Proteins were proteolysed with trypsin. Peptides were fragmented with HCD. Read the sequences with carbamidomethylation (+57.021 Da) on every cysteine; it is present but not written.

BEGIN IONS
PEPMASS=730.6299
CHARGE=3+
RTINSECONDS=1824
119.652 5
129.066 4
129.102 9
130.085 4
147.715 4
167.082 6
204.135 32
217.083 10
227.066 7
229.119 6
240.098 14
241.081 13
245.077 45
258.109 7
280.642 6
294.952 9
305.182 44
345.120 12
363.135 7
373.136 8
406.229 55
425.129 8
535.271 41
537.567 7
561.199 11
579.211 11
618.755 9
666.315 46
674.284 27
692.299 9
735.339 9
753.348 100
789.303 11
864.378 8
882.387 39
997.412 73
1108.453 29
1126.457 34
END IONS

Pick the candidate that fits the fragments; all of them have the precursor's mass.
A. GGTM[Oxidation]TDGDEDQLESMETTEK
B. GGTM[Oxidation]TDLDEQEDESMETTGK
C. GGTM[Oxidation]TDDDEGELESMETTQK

Choose B, GGTM[Oxidation]TDLDEQEDESMETTGK. How many b and y ions match? 2 for A, 12 for B and 2 for C.

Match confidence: very high
What each peak is: y2 = 204.14, y3 = 305.18, y4 = 406.23, y5 = 535.27, y6 = 666.32, y7 = 753.35, y8 = 882.39, y9 = 997.41, y10 = 1126.46, b4 = 363.14, b6 = 579.21, b7 = 692.30, y1-H2O = 129.10, y1-NH3 = 130.09, y7-H2O = 735.34, y8-H2O = 864.38, y10-H2O = 1108.45, y11-H2O^2 = 618.76, b4-H2O = 345.12, b6-H2O = 561.20, b7-H2O = 674.28, b8-H2O = 789.30, internal TD = 217.08, internal DE-H2O = 227.07, internal DL = 229.12, internal EQ-H2O = 240.10, internal DE = 245.08, internal EQ = 258.11, internal DEQ = 373.14